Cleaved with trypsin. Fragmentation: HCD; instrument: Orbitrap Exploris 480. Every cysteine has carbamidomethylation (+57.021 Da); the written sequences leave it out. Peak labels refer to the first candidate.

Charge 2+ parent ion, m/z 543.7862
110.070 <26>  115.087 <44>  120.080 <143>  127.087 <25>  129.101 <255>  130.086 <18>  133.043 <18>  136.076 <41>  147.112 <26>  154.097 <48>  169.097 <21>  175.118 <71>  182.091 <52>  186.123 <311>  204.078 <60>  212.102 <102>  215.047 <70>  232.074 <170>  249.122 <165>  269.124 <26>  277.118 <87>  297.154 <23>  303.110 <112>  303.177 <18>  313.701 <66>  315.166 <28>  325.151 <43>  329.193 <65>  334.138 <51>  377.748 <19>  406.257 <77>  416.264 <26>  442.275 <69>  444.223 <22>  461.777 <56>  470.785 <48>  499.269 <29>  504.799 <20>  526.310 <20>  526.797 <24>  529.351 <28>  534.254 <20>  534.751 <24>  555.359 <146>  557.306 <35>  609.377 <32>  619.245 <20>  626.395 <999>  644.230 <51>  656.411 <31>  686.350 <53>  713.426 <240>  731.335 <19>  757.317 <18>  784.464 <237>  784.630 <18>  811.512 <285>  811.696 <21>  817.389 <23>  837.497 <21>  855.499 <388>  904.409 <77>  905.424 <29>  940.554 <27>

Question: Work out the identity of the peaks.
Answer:
- 133.043: imm(C(cam))
- 175.118: y1+
- 204.078: a2+
- 232.074: b2+
- 303.110: b3+
- 555.359: y5+
- 656.411: y6+
- 713.426: y7+
- 784.464: y8+
- 837.497: y9-H2O+
- 855.499: y9+

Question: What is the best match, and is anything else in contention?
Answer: ACAAGTPAVIR
Conf.: 0.99
Other contenders: none found
Probably mixed in: FEGKPLLQR (2+, m/z 544.31): b2+ 277.118, y2+ 303.177, b3+ 334.138, y5+ 626.395, y7+ 811.512, y8+ 940.554